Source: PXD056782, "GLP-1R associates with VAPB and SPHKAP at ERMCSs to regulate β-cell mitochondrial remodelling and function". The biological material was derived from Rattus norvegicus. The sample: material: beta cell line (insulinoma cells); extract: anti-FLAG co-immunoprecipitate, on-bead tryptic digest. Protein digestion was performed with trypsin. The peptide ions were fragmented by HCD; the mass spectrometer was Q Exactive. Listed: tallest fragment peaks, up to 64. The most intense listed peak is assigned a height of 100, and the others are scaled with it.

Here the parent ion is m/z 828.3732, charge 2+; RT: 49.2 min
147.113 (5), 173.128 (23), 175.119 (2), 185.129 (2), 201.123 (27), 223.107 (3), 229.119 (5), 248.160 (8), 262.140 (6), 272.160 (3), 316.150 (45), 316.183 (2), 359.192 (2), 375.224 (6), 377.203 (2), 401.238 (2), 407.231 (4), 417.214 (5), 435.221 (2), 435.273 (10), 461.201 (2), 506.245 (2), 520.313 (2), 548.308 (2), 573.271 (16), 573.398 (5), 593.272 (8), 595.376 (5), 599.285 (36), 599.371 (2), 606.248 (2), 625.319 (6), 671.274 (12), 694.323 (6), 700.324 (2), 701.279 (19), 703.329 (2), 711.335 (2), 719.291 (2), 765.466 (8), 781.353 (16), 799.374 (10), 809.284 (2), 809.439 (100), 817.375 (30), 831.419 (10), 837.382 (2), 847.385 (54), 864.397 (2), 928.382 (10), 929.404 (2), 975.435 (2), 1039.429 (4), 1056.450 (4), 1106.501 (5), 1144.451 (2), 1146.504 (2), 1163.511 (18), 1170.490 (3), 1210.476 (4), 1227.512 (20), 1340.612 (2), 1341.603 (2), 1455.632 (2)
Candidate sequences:
1. SLDIGNQM(+15.99)STSEETK 0.99
Modifications: oxidation on M8
Chemical formula: C65H110N18O30S
Theoretical neutral mass: 1654.7356 Da
Mass error: -2.3 ppm
Cleavages seen: 13 of 14
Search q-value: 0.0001
Species: Rattus norvegicus
Precursor neutral mass: 1654.732 Da
Residues whose order the peaks leave open: S1-L2
Peak annotations: 147.11 = y1, 173.13 = a2, 201.12 = b2, 248.16 = y2, 316.15 = b3, 359.19 = y3-H2O, 377.20 = y3, 506.25 = y4, 593.27 = y5, 694.32 = y6, 711.34 = b7-NH3, 781.35 = y7, 864.40 = y8-CH4SO, 928.38 = y8, 1039.43 = y9-NH3, 1056.45 = y9, 1163.51 = y11-CH4SO, 1170.49 = y10, 1210.48 = y11-NH3, 1227.51 = y11, 1455.63 = y13